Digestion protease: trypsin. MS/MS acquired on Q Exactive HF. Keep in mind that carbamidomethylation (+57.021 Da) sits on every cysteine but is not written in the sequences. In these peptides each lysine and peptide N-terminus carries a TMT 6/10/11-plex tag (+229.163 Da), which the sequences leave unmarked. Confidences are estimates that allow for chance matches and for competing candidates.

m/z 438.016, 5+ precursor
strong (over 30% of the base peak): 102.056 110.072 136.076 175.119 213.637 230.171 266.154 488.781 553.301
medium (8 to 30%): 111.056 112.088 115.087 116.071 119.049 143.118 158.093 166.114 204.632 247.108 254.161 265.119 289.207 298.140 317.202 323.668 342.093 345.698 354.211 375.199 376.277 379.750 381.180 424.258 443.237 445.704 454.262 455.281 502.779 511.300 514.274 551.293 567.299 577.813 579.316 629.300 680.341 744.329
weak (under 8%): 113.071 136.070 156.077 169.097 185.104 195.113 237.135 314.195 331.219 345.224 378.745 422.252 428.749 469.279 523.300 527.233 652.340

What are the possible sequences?
SHPRPAEEYEDDAERR
P(correct): 99%
Alternative assignments: none found

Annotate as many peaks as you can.
| m/z | ion |
|---|---|
| 102.056 | imm E |
| 110.072 | imm H |
| 112.088 | imm R-NH3 |
| 136.076 | imm Y |
| 158.093 | y1-NH3 |
| 166.114 | y2(2+) |
| 169.097 | int(PA) |
| 175.119 | y1 |
| 230.171 | whole tag |
| 254.161 | int(PR) |
| 266.154 | y4(2+) |
| 289.207 | a1 |
| 298.140 | int(PAE) |
| 314.195 | y2-NH3 |
| 317.202 | b1 |
| 323.668 | y5(2+) |
| 331.219 | y2 |
| 345.698 | b4-NH3(2+) |
| 354.211 | b4(2+) |
| 381.180 | y6(2+) |
| 422.252 | int(PRPA) |
| 443.237 | y3-NH3 |
| 445.704 | y7(2+) |
| 454.262 | b2 |
| 502.779 | b7(2+) |
| 514.274 | y4-NH3 |
| 527.233 | y8(2+) |
| 551.293 | int(PRPAE) |
| 567.299 | b8(2+) |
| 629.300 | y5-NH3 |
| 680.341 | int(PRPAEE) |
| 744.329 | y6-NH3 |

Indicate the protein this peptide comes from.
Titin (Ttn, A2ASS6), residues 34081 to 34096.